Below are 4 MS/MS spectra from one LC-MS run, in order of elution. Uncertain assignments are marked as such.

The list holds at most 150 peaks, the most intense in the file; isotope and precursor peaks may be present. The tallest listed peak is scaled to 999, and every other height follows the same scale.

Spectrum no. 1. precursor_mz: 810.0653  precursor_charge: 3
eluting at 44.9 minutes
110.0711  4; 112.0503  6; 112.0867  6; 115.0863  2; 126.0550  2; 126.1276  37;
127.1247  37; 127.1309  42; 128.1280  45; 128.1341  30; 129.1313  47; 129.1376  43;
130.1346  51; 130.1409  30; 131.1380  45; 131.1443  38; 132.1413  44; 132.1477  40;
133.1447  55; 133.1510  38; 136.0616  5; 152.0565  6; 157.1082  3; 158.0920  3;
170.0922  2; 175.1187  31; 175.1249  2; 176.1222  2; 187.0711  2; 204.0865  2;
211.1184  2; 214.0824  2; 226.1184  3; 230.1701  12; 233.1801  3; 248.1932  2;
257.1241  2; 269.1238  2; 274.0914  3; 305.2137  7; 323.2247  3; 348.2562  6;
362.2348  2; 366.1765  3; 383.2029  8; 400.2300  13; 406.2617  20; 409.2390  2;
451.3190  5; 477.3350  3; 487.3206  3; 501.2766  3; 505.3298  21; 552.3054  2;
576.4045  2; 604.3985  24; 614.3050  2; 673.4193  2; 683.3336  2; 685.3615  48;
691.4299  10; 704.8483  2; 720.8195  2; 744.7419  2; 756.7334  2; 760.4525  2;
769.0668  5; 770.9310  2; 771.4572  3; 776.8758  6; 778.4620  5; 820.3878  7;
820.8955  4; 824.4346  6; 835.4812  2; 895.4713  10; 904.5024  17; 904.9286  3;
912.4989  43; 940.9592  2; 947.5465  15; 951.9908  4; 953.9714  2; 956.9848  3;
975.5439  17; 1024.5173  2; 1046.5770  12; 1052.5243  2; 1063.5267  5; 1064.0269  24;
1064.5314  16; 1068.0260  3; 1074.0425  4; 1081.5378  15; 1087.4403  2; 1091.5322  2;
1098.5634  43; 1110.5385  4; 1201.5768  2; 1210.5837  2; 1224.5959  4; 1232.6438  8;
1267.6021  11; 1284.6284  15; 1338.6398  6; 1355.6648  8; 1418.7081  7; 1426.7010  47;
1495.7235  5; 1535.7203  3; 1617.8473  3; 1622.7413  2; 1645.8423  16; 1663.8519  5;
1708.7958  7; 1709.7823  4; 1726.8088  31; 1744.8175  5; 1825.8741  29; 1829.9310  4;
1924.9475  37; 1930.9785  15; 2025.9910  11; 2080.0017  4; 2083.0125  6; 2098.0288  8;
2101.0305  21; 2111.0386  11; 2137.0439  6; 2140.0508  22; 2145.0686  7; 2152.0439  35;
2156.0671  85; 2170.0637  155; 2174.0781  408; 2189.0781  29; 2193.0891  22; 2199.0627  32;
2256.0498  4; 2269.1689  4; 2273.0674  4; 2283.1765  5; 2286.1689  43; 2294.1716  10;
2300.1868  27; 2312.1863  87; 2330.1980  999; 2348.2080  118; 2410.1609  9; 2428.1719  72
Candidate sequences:
* [TMTpro]-TVVS[Phospho]SGSAAGEGEARPSTPQR (confidence 40%)
* [TMTpro]-TVVSS[Phospho]GSAAGEGEARPSTPQR (confidence 30%)
* [TMTpro]-TVVSSGS[Phospho]AAGEGEARPSTPQR (confidence 30%)
Peak identities, assuming the first:
  112.0867 Imm-R-NH3
  126.1276 reporter
  127.1247 reporter
  127.1309 reporter
  128.1280 reporter
  128.1341 reporter
  129.1313 reporter
  129.1376 reporter
  130.1346 reporter
  130.1409 reporter
  131.1380 reporter
  131.1443 reporter
  132.1413 reporter
  132.1477 reporter
  133.1447 reporter
  133.1510 reporter
  157.1082 y1-H2O+
  158.0920 y1-NH3+
  175.1187 y1+
  176.1222 y1+ M+1
  305.2137 intact tag
  383.2029 y3-NH3+
  400.2300 y3+
  406.2617 b1+
  477.3350 a2+
  487.3206 b2-H2O+
  501.2766 y4+
  505.3298 b2+
  576.4045 a3+
  604.3985 b3+
  614.3050 y11++
  673.4193 b4-H3PO4+
  685.3615 y6+
  704.8483 y14-H2O++
  760.4525 b5-H3PO4+
  776.8758 y16-H2O++
  820.3878 y17-H2O++
  820.8955 y17-H2O++ M+1
  824.4346 y7-NH3+
  895.4713 y8-NH3+
  904.5024 b7-H3PO4+
  912.4989 y8+
  975.5439 b8-H3PO4+
  1024.5173 y9-NH3+
  1046.5770 b9-H3PO4+
  1081.5378 y10-NH3+
  1098.5634 y10+
  1201.5768 b10+
  1210.5837 y11-NH3+
  1232.6438 b11-H3PO4+
  1267.6021 y12-NH3+
  1284.6284 y12+
  1338.6398 y13-NH3+
  1355.6648 y13+
  1418.7081 b13-H3PO4+
  1426.7010 y14+
  1495.7235 y15-H2O+
  1645.8423 b15-H3PO4+
  1726.8088 b15-NH3+
  1825.8741 y19-H3PO4+
  1829.9310 b17-H3PO4+
  1924.9475 y20-H3PO4+
  1930.9785 b18-H3PO4+
  2428.1719 prec+

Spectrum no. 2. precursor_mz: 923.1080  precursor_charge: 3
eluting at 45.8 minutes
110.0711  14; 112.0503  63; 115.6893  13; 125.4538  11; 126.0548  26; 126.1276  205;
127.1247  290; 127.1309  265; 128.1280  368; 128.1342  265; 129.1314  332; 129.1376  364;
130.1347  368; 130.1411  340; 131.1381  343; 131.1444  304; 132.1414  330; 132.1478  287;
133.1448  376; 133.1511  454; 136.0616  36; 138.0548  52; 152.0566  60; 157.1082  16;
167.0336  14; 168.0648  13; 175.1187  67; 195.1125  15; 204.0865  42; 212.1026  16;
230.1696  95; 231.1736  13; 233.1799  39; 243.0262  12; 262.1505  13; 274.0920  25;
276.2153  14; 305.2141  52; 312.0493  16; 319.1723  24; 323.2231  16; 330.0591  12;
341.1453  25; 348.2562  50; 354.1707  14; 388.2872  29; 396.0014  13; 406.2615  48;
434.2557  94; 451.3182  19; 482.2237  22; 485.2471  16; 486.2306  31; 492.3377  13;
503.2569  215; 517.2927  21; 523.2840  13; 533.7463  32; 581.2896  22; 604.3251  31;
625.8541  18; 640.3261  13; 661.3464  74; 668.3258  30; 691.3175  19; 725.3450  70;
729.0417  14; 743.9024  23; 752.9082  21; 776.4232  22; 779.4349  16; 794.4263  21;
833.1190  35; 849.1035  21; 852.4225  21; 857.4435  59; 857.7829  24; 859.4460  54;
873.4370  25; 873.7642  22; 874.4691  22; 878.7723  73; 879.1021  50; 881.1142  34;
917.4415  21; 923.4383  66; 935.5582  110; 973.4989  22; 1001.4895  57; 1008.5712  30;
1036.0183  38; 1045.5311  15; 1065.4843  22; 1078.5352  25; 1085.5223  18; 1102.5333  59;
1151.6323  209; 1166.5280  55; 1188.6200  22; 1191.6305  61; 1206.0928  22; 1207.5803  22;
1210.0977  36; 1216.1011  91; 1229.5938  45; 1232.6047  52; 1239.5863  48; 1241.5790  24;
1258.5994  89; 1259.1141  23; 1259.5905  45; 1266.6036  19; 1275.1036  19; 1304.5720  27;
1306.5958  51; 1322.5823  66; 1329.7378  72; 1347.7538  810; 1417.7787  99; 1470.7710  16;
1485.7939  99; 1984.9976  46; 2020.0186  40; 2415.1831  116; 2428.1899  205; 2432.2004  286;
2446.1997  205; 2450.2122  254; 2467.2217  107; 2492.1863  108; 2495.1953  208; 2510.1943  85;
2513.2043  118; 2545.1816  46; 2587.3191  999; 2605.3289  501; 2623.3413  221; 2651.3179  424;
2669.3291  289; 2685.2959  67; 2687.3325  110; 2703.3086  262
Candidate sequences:
* [TMTpro]-EM[Oxidation]SGPNETSS[Phospho]PVSEK[TMTpro]PSGSR (confidence 85%)
* [TMTpro]-EM[Oxidation]SGPNETS[Phospho]SPVSEK[TMTpro]PSGSR (confidence 10%)
Modifications: a TMTpro tag on the N-terminus, oxidation on M2, phosphorylation on S10 and a TMTpro tag on K15 | Intensity explained: 50% | Order not shown by the fragments: P5-E7, S9-S10, S13-E14, P16-S17
Peak identities, assuming the first:
  126.1276 reporter
  127.1247 reporter
  127.1309 reporter
  128.1280 reporter
  128.1342 reporter
  129.1314 reporter
  129.1376 reporter
  130.1347 reporter
  130.1411 reporter
  131.1381 reporter
  131.1444 reporter
  132.1414 reporter
  132.1478 reporter
  133.1448 reporter
  133.1511 reporter
  157.1082 y1-H2O+
  175.1187 y1+
  262.1505 y2+
  305.2141 intact tag
  319.1723 y3+
  341.1453 PNE internal
  406.2615 a1+
  434.2557 b1+
  485.2471 y5-H2O+
  486.2306 y5-NH3+
  503.2569 y5+
  517.2927 b2-CH4SO+
  581.2896 b2+
  604.3251 b3-CH4SO+
  625.8541 y9++
  640.3261 a3+
  661.3464 b4-CH4SO+
  668.3258 b3+
  725.3450 b4+
  935.5582 y6+
  1001.4895 b7-CH4SO+
  1065.4843 b7+
  1102.5333 b8-CH4SO+
  1151.6323 y8+
  1166.5280 b8+
  1322.5823 b10-H3PO4+
  1329.7378 y10-H2O+
  1347.7538 y10+

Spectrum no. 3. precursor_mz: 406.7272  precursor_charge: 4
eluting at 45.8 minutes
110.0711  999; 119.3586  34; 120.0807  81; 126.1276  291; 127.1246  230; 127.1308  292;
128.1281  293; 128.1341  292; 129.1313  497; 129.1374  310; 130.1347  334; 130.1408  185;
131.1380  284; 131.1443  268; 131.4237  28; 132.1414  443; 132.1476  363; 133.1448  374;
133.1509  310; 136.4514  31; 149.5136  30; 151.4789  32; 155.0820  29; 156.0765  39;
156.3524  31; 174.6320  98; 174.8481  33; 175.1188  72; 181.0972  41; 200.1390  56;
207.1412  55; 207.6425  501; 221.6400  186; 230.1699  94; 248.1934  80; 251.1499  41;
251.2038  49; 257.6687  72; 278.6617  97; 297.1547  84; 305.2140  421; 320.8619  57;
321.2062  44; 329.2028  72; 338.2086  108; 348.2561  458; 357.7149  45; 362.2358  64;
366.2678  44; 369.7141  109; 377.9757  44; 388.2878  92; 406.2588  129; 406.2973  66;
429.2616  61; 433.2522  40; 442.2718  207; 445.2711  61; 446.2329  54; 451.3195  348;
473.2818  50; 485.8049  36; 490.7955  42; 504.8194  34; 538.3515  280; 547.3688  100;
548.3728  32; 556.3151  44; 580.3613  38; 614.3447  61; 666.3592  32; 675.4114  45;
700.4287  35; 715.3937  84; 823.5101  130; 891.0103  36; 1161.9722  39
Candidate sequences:
* [TMTpro]-HNLS[Phospho]LHSK[TMTpro] (confidence 99%)
Modifications: a TMTpro tag on the N-terminus, phosphorylation on S4 and a TMTpro tag on K8 | Intensity explained: 69% | Order not shown by the fragments: L3-L5
Peak identities:
  110.0711 Imm-H
  126.1276 reporter
  127.1246 reporter
  127.1308 reporter
  128.1281 reporter
  128.1341 reporter
  129.1313 reporter
  129.1374 reporter
  130.1347 reporter
  130.1408 reporter
  131.1380 reporter
  131.1443 reporter
  132.1414 reporter
  132.1476 reporter
  133.1448 reporter
  133.1509 reporter
  221.6400 b1++
  251.1499 LH internal
  278.6617 b2++
  305.2140 intact tag
  329.2028 y3-H2O++
  338.2086 y3++
  369.7141 b4-H3PO4++
  429.2616 y5-H3PO4++
  442.2718 b1+
  451.3195 y1+
  485.8049 y6-H3PO4++
  538.3515 y2+
  556.3151 b2+
  675.4114 y3+

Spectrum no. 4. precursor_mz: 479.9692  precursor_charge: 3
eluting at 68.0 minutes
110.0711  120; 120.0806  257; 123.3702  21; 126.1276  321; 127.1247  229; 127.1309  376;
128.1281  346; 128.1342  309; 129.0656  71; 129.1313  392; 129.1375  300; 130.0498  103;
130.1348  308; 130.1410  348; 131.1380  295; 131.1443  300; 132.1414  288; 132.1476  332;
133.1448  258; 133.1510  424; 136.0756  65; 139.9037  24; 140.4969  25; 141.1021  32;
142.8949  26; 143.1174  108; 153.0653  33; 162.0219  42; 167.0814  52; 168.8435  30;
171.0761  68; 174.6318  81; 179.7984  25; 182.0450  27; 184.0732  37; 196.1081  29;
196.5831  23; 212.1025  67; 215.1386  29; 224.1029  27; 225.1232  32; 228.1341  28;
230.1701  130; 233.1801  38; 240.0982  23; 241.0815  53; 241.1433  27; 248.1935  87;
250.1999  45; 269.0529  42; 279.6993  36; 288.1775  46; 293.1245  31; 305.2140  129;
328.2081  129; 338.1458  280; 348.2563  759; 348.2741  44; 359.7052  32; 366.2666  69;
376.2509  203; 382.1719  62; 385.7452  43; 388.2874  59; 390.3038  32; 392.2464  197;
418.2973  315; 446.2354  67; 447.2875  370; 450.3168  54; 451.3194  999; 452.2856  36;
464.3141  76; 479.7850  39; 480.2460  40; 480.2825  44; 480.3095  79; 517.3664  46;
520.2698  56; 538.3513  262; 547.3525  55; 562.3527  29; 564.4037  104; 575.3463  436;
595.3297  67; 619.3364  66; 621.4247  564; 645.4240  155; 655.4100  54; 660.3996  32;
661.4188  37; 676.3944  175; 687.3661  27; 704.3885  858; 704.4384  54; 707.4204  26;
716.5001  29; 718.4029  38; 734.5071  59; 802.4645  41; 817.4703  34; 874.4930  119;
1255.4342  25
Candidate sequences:
* [TMTpro]-AAQEIGIK[TMTpro] (confidence 80%)
* [TMTpro]-AAQELGIK[TMTpro] (confidence 20%)
Peak identities, assuming the first:
  126.1276 reporter
  127.1247 reporter
  127.1309 reporter
  128.1281 reporter
  128.1342 reporter
  129.1313 reporter
  129.1375 reporter
  130.1348 reporter
  130.1410 reporter
  131.1380 reporter
  131.1443 reporter
  132.1414 reporter
  132.1476 reporter
  133.1448 reporter
  133.1510 reporter
  305.2140 intact tag
  348.2563 a1+
  376.2509 b1+
  447.2875 b2+
  451.3194 y1+
  547.3525 a3+
  564.4037 y2+
  575.3463 b3+
  621.4247 y3+
  676.3944 a4+
  687.3661 b4-NH3+
  704.3885 b4+
  716.5001 y4-H2O+
  734.5071 y4+
  817.4703 b5+
  874.4930 b6+

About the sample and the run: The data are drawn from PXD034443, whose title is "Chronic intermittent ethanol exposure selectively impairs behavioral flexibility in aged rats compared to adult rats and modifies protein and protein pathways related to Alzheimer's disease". The sample analysed here came from Rattus norvegicus. Conditions of this sample: material: hippocampus; time: aged (70 weeks old at start); extract: phosphopeptide enrichment; tmt mix: ethanol gavage and water gavage rats; fraction: 4. Proteins were proteolysed with trypsin. Note that the instrument was Q Exactive HF.